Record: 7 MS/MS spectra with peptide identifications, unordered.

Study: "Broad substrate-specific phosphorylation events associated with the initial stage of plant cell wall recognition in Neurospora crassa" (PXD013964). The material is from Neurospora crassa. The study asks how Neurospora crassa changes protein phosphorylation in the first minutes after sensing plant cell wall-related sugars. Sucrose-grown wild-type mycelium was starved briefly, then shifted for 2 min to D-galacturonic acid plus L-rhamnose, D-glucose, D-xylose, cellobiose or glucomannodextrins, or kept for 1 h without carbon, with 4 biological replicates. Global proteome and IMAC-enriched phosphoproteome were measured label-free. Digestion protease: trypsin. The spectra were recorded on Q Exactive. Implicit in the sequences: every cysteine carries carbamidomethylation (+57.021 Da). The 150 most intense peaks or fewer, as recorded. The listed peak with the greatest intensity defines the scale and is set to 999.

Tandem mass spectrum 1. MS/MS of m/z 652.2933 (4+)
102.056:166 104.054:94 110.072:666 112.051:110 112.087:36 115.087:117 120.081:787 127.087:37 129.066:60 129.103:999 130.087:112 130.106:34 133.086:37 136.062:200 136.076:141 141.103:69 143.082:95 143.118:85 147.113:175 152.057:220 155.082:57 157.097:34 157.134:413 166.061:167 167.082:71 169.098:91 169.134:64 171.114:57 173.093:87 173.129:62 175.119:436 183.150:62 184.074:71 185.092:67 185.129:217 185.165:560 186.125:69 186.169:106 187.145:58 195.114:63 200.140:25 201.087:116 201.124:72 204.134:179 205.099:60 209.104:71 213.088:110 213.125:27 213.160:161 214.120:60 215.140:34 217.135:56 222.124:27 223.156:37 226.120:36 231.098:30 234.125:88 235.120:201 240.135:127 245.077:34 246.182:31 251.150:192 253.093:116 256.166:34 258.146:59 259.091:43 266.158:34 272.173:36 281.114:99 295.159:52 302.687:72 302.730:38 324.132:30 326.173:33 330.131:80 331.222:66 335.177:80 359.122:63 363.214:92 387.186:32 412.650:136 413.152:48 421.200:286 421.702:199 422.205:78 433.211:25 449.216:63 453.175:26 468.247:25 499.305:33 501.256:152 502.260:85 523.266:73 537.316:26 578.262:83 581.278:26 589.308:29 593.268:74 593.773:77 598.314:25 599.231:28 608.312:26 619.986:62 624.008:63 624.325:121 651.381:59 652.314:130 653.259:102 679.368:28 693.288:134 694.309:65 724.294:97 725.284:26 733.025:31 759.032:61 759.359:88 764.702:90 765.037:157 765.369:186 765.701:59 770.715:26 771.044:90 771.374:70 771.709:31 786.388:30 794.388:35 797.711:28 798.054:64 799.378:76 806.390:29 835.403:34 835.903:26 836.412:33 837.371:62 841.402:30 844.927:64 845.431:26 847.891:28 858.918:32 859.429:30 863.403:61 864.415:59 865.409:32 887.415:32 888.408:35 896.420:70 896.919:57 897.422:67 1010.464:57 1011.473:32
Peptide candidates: {"LAAEEAHDPHKS[Phospho]LDFGLDENMGK isolated at M+2": "99%"}
Calculated monoisotopic mass: 2603.1363 Da | Protein: Uncharacterized protein (NCU06737, Q1K8U6) | Protein's organism: Neurospora crassa | Residues the ladder does not order: L1-A2, E4-D8, P9-D14, F15-L17
Peak assignments: 102.056 is Imm-E, 104.054 is Imm-M, 110.072 is Imm-H, 120.081 is Imm-F, 129.103 is y1-H2O, 130.087 is y1-NH3, 130.106 is y1-H2O 13C, 147.113 is y1, 157.134 is a2, 185.129 is b2, 186.125 is y2-H2O, 204.134 is y2, 256.166 is b3, 324.132 is int AHD, 330.131 is int AEE, 335.177 is y3, 359.122 is int DEN, 363.214 is int PHK, 433.211 is int LDFG, 449.216 is y4, 453.175 is int EAHD, 578.262 is y5, 693.288 is y6, 835.403 is y15-H3PO4++, 835.903 is y15-H3PO4++ 13C, 836.412 is y15-H3PO4++ 13C2, 837.371 is b8, 1010.464 is y9, 1011.473 is y9 13C

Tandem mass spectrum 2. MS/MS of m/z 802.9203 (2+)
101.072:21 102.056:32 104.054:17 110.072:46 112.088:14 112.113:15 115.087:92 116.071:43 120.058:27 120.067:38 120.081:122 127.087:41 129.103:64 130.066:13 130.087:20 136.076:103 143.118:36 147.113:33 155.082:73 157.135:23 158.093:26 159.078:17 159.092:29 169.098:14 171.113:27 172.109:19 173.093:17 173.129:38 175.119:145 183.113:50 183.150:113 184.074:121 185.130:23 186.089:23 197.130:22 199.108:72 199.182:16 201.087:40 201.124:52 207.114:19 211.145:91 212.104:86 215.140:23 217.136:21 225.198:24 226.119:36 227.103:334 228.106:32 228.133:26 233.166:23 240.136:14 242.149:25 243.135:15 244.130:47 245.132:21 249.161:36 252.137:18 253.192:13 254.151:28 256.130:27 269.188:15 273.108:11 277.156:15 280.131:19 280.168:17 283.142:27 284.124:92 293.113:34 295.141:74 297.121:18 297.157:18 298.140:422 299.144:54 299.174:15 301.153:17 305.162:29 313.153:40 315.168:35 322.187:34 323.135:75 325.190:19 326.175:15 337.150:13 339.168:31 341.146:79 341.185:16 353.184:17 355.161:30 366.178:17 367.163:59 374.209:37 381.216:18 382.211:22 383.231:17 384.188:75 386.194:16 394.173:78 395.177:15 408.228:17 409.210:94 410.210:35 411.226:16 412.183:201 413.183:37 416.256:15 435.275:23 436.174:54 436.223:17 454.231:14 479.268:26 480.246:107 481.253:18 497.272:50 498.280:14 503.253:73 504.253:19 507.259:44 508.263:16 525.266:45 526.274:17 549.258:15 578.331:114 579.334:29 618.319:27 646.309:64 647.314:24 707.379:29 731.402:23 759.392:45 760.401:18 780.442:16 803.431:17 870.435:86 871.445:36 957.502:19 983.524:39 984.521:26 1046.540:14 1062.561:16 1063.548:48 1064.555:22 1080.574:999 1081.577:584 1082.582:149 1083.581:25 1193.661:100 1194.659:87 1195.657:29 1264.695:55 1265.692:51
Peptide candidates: {"GGPEALPIYEE[Methyl]LFR": "85%"}
Calculated monoisotopic mass: 1603.8246 Da | Protein: Eukaryotic translation initiation factor 3 subunit L (NCU06279, Q7SB62) | Protein's organism: Neurospora crassa | Residues the ladder does not order: G1-P3
Peak assignments: 102.056 is Imm-E, 112.088 is Imm-R-NH3, 120.081 is Imm-F, 127.087 is int GP-CO, 136.076 is Imm-Y, 155.082 is int GP, 157.135 is int AL-CO, 158.093 is y1-NH3, 173.093 is int EA-CO, 175.119 is y1, 183.150 is int LP-CO, 185.130 is int AL, 199.108 is int PE-CO, 201.087 is int EA, 211.145 is int LP, 212.104 is b3, 227.103 is int PE, 228.106 is int PE 13C, 249.161 is int IY-CO, 273.108 is int EE[Methyl], 277.156 is int IY, 280.131 is int PEA-H2O, 284.124 is int GPE, 293.113 is int YE, 298.140 is int PEA, 299.144 is int PEA 13C, 305.162 is y2-NH3, 313.153 is a4, 322.187 is y2, 323.135 is b4-H2O, 341.146 is b4, 355.161 is int GPEA, 374.209 is int PIY, 384.188 is a5, 386.194 is int EE[Methyl]L, 394.173 is b5-H2O, 395.177 is b5-H2O 13C, 411.226 is int PEAL, 412.183 is b5, 413.183 is b5 13C, 435.275 is y3, 436.174 is int YEE[Methyl], 497.272 is a6, 498.280 is a6 13C, 503.253 is int PIYE, 504.253 is int PIYE 13C, 507.259 is b6-H2O, 508.263 is b6-H2O 13C, 525.266 is b6, 526.274 is b6 13C, 549.258 is int IYEE[Methyl], 578.331 is y4, 579.334 is y4 13C, 646.309 is int PIYEE[Methyl], 647.314 is int PIYEE[Methyl] 13C, 707.379 is y5, 759.392 is int PIYEE[Methyl]L, 760.401 is int PIYEE[Methyl]L 13C, 870.435 is y6, 871.445 is y6 13C, 983.524 is y7, 984.521 is y7 13C, 1062.561 is y8-H2O, 1063.548 is y8-NH3, 1064.555 is y8-NH3 13C, 1080.574 is y8, 1081.577 is y8 13C, 1082.582 is y8 13C2, 1083.581 is y8 13C3, 1193.661 is y9, 1194.659 is y9 13C, 1195.657 is y9 13C2, 1264.695 is y10, 1265.692 is y10 13C

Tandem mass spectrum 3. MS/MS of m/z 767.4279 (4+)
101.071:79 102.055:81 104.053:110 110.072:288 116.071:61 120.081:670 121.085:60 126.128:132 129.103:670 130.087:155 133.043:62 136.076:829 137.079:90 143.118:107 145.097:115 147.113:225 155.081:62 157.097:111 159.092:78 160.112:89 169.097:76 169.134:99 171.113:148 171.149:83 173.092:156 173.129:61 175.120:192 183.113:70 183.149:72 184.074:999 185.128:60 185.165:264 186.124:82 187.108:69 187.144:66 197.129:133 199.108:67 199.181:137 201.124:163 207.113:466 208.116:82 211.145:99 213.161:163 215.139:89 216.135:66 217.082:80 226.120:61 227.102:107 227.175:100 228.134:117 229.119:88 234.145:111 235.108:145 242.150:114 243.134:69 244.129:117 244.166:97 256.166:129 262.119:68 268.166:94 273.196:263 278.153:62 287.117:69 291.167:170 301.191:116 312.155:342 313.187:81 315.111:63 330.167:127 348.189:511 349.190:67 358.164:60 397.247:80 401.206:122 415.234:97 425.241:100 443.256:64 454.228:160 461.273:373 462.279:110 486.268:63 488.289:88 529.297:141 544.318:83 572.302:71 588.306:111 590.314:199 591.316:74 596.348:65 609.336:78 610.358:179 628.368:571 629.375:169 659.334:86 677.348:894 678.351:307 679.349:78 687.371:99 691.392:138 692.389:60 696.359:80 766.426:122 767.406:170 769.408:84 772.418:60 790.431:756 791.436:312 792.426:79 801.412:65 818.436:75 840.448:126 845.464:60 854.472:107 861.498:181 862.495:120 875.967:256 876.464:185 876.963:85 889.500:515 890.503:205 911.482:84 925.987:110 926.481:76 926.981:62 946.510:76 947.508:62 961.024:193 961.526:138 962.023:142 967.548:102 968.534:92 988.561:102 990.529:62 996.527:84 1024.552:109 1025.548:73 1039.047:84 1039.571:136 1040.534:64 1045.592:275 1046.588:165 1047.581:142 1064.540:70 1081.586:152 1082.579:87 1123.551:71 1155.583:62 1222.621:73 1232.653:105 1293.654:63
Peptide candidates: {"ATLDKVPELNPSKIEDVAVGVVLSELGGSK isolated at M+2": "99%"}
Calculated monoisotopic mass: 3063.6703 Da | Protein: acetyl-CoA C-acyltransferase (NCU05558, Q7S705) | Protein's organism: Neurospora crassa | Residues the ladder does not order: A1-T2, L3-D4, P7-E8, P11-D16, V17-A18
Peak assignments: 102.055 is Imm-E, 129.103 is y1-H2O, 130.087 is y1-NH3, 145.097 is a2, 147.113 is y1, 155.081 is b2-H2O, 173.092 is b2, 216.135 is y2-H2O, 228.134 is int AVG, 234.145 is y2, 256.166 is int VGV, 268.166 is b3-H2O, 291.167 is y3, 312.155 is int TLD-H2O, 313.187 is int PSK, 330.167 is int TLD, 348.189 is y4, 349.190 is y4 13C, 358.164 is int IED, 401.206 is b4, 454.228 is int PELN, 461.273 is y5, 462.279 is y5 13C, 529.297 is b5, 572.302 is y6-H2O, 590.314 is y6, 591.316 is y6 13C, 610.358 is b6-H2O, 628.368 is b6, 629.375 is b6 13C, 659.334 is y7-H2O, 677.348 is y7, 678.351 is y7 13C, 679.349 is y7 13C2, 772.418 is y8-H2O, 790.431 is y8, 791.436 is y8 13C, 854.472 is b8, 875.967 is b16++, 876.464 is b16++ 13C, 876.963 is b16++ 13C2, 889.500 is y9, 890.503 is y9 13C, 961.024 is b18++, 961.526 is b18++ 13C, 962.023 is b18++ 13C2, 967.548 is b9, 988.561 is y10, 1045.592 is y11, 1046.588 is y11 13C, 1081.586 is b10

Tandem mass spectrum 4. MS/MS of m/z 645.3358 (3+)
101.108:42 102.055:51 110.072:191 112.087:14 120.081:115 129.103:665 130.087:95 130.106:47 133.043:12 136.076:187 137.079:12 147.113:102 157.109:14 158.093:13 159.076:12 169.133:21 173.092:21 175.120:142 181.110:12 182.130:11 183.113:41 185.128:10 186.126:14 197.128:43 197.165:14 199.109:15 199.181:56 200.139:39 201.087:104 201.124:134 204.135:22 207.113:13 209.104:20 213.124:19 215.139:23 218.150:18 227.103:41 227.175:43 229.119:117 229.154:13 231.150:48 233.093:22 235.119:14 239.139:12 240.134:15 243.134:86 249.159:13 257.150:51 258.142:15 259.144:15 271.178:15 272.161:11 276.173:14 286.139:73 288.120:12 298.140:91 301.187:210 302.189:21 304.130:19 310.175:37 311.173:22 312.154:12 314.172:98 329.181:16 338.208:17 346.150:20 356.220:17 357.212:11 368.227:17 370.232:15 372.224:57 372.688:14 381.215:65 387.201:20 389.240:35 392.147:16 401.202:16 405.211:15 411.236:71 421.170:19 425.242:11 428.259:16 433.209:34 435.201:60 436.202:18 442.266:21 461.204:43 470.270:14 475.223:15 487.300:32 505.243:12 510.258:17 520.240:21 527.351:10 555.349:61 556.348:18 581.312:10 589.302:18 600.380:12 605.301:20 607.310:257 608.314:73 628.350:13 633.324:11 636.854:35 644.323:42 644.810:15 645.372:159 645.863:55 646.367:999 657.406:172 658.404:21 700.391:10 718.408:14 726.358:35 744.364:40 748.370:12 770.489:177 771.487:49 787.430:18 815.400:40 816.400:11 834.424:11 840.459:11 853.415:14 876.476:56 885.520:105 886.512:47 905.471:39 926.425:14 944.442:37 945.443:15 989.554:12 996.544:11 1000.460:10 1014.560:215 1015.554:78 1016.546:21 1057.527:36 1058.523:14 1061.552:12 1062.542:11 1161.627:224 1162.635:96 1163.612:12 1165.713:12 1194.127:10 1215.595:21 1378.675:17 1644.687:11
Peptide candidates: {"KAELIYSALEAHPEAYK isolated at M+1": "99%"}
Calculated monoisotopic mass: 1931.9993 Da | Protein: phosphoserine transaminase (ser-7, Q7RWH9) | Protein's organism: Neurospora crassa | Residues the ladder does not order: K1-A2, S7-A8
Peak assignments: 101.108 is a1, 102.055 is Imm-E, 110.072 is Imm-H, 129.103 is y1-H2O, 130.087 is y1-NH3, 130.106 is y1-H2O 13C, 136.076 is Imm-Y, 137.079 is Imm-Y 13C, 147.113 is y1, 182.130 is b2-H2O, 183.113 is b2-NH3, 200.139 is b2, 213.124 is b4-NH3++, 272.161 is int SAL, 298.140 is int PEA, 301.187 is a3, 302.189 is a3 13C, 310.175 is y2, 311.173 is b3-H2O, 312.154 is b3-NH3, 314.172 is int AEL, 329.181 is b3, 338.208 is int ELI-H2O, 356.220 is int ELI, 372.688 is y6++, 381.215 is y3, 401.202 is int SALE, 425.242 is b4-NH3, 435.201 is int EAHP, 436.202 is int EAHP 13C, 442.266 is b4, 461.204 is int PEAY, 510.258 is y4, 527.351 is a5, 555.349 is b5, 556.348 is b5 13C, 589.302 is y5-H2O, 607.310 is y5, 608.314 is y5 13C, 700.391 is b6-H2O, 718.408 is b6, 726.358 is y6-H2O, 744.364 is y6, 787.430 is b7-H2O, 815.400 is y7, 816.400 is y7 13C, 876.476 is b8, 926.425 is y8-H2O, 944.442 is y8, 945.443 is y8 13C, 989.554 is b9, 1057.527 is y9, 1058.523 is y9 13C, 1215.595 is y11, 1378.675 is y12

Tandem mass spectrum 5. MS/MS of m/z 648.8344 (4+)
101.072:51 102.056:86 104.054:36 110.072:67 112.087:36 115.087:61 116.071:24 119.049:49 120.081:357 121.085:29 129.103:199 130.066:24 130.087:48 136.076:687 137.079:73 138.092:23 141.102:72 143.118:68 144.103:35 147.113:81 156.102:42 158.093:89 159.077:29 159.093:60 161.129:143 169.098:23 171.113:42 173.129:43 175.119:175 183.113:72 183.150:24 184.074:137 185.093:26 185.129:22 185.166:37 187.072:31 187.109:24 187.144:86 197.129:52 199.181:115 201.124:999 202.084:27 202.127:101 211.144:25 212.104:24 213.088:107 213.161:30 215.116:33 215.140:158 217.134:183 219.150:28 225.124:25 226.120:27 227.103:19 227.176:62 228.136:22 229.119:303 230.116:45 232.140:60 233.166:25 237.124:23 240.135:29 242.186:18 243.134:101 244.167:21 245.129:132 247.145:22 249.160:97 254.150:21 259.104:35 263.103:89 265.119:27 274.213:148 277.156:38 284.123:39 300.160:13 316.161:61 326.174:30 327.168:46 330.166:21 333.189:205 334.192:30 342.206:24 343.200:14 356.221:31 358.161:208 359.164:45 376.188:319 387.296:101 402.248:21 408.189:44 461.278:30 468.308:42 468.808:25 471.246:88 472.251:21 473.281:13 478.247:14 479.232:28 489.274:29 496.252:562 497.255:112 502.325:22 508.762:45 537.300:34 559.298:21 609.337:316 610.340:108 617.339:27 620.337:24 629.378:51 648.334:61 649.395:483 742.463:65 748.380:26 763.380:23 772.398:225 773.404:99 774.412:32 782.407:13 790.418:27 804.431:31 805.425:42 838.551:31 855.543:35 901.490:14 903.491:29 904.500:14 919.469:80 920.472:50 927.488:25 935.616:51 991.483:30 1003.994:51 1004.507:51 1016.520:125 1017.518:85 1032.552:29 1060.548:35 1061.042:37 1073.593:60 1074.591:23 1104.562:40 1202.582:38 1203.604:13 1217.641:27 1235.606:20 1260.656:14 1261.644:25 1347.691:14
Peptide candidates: {"DLELILDRYEKGEPFYLYTGR isolated at M+2": "99%"}
Calculated monoisotopic mass: 2589.3115 Da | Protein: Tryptophan--tRNA ligase, cytoplasmic (trp-5, Q1K6W9) | Protein's organism: Neurospora crassa | Residues the ladder does not order: D1-L2, L6-E10, G12-E13
Peak assignments: 102.056 is Imm-E, 112.087 is Imm-R-NH3, 120.081 is Imm-F, 121.085 is Imm-F 13C, 136.076 is Imm-Y, 137.079 is Imm-Y 13C, 158.093 is y1-NH3, 159.077 is int TG, 175.119 is y1, 187.072 is int GE, 199.181 is int LI-CO, 201.124 is a2, 202.127 is a2 13C, 215.116 is y2-NH3, 215.140 is int LE-CO, 217.134 is int PF-CO, 225.124 is int LE-H2O, 227.103 is int EP, 227.176 is int LI, 229.119 is b2, 232.140 is y2, 237.124 is int YT-CO, 243.134 is int LE, 245.129 is int PF, 249.160 is int YL-CO, 265.119 is int YT, 277.156 is int YL, 284.123 is int GEP, 316.161 is y3-NH3, 330.166 is a3, 333.189 is y3, 334.192 is y3 13C, 356.221 is int LEL, 358.161 is b3, 359.164 is b3 13C, 408.189 is int PFY, 471.246 is b4, 472.251 is b4 13C, 478.247 is y4-H2O, 479.232 is y4-NH3, 496.252 is y4, 497.255 is y4 13C, 508.762 is y8++, 609.337 is y5, 610.340 is y5 13C, 648.334 is precursor++++, 772.398 is y6, 773.404 is y6 13C, 774.412 is y6 13C2, 919.469 is y7, 920.472 is y7 13C, 1003.994 is y16++, 1016.520 is y8, 1017.518 is y8 13C, 1060.548 is y17++, 1061.042 is y17++ 13C, 1202.582 is y10, 1260.656 is b10

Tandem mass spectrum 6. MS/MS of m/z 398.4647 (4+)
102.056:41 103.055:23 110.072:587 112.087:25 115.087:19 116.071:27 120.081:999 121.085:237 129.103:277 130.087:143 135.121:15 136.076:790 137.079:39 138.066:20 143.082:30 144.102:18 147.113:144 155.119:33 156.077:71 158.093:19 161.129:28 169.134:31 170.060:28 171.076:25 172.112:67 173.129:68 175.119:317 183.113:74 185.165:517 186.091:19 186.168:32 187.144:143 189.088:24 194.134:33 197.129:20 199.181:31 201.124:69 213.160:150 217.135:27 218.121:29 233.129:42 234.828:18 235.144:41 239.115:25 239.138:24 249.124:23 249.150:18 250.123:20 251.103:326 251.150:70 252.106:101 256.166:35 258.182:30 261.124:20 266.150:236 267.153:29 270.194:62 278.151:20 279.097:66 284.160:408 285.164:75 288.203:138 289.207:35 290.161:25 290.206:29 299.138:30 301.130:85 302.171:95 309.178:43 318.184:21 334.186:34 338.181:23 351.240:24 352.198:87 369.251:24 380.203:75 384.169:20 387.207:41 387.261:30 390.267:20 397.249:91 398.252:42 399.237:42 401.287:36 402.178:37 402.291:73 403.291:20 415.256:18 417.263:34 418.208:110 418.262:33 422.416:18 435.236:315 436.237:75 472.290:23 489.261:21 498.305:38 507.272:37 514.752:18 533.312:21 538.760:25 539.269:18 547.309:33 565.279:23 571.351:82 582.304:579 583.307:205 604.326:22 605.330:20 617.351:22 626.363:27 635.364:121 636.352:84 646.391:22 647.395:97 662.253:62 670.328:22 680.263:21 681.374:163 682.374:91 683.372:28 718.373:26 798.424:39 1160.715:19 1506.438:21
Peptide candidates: {"ISTIVDYYHTIHK isolated at M+1": "99%"}
Calculated monoisotopic mass: 1588.8249 Da | Protein: mRNA processing protein (NCU00395, Q7RYR5) | Protein's organism: Neurospora crassa | Residues the ladder does not order: I1-S2, D6-Y7, T10-H12
Peak assignments: 110.072 is Imm-H, 129.103 is y1-H2O, 130.087 is y1-NH3, 136.076 is Imm-Y, 137.079 is Imm-Y 13C, 147.113 is y1, 173.129 is a2, 183.113 is b2-H2O, 201.124 is b2, 284.160 is b3-H2O, 285.164 is b3-H2O 13C, 302.171 is b3, 309.178 is y5-H2O++, 318.184 is y5++, 334.186 is int HTI-H2O, 352.198 is int HTI, 384.169 is int YHT-H2O, 387.261 is a4, 402.178 is int YHT, 415.256 is b4, 489.261 is int HTIH, 498.305 is y4, 538.760 is y8++, 617.351 is y5-H2O, 635.364 is y5, 798.424 is y6

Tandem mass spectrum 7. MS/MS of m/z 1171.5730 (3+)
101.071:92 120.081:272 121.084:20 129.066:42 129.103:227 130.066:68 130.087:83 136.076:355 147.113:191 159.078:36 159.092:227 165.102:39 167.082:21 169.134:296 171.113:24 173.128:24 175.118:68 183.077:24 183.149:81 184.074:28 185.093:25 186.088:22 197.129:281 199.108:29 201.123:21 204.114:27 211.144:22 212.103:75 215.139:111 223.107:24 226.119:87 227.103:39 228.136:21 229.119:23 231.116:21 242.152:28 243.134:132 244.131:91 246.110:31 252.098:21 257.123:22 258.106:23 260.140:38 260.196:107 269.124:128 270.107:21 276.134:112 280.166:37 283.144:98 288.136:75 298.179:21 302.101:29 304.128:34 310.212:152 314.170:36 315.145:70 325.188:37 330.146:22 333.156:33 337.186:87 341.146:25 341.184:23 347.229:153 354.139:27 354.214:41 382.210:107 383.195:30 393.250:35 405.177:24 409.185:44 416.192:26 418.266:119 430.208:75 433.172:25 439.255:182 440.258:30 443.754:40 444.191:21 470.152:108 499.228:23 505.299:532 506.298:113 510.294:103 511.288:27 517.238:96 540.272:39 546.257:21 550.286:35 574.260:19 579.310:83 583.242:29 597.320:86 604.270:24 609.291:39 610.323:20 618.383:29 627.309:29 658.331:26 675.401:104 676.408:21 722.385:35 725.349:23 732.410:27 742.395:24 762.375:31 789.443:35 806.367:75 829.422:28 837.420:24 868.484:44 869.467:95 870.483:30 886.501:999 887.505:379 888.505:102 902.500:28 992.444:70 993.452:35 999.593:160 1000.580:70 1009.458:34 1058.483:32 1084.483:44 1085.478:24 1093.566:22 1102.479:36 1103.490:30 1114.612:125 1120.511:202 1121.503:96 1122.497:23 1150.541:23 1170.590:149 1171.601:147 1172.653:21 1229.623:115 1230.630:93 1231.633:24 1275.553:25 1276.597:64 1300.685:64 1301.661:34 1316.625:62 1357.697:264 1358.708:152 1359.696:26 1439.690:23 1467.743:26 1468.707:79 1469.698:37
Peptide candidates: {"DKWSSTTWQPVLEASYFQGADDLPNGISASIK isolated at M+1": "99%"}
Calculated monoisotopic mass: 3510.6943 Da | Protein: Nitrite reductase [NAD(P)H] (nit-6, P38681) | Protein's organism: Neurospora crassa | Residues the ladder does not order: D1-K2, L12-Q18
Peak assignments: 101.071 is Imm-Q, 120.081 is Imm-F, 121.084 is Imm-F 13C, 129.066 is int GA, 129.103 is y1-H2O, 130.087 is y1-NH3, 136.076 is Imm-Y, 147.113 is y1, 159.078 is int AS, 159.092 is Imm-W, 169.134 is int PV-CO, 171.113 is int GI, 183.149 is int LP-CO, 186.088 is int QG, 197.129 is int PV, 201.123 is y4-NH3++, 211.144 is int LP, 212.103 is int PN, 215.139 is int LE-CO, 226.119 is b2-H2O, 227.103 is b2-NH3, 229.119 is int DL, 243.134 is int LE, 244.131 is b2, 246.110 is int SAS, 257.123 is int QGA, 260.140 is int TW-CO, 260.196 is y2, 269.124 is int PNG, 276.134 is int FQ, 288.136 is int TW, 302.101 is int ADD, 310.212 is int PVL, 314.170 is int LEA, 315.145 is int WQ, 325.188 is int QPV, 333.156 is int FQG, 347.229 is y3, 382.210 is int LPNG, 416.192 is int TWQ, 418.266 is y4, 430.208 is b3, 439.255 is int PVLE, 440.258 is int PVLE 13C, 443.754 is y9++, 499.228 is b4-H2O, 505.299 is y5, 506.298 is y5 13C, 510.294 is int PVLEA, 517.238 is b4, 604.270 is b5, 609.291 is b10++, 618.383 is y6, 675.401 is y7, 676.408 is y7 13C, 789.443 is y8, 806.367 is b7, 868.484 is y9-H2O, 869.467 is y9-NH3, 886.501 is y9, 887.505 is y9 13C, 888.505 is y9 13C2, 992.444 is b8, 993.452 is b8 13C, 999.593 is y10, 1102.479 is b9-H2O, 1103.490 is b9-H2O 13C, 1114.612 is y11, 1120.511 is b9, 1229.623 is y12, 1230.630 is y12 13C, 1231.633 is y12 13C2, 1300.685 is y13, 1316.625 is b11, 1357.697 is y14, 1358.708 is y14 13C, 1467.743 is y15-H2O, 1468.707 is y15-NH3, 1469.698 is y15-NH3 13C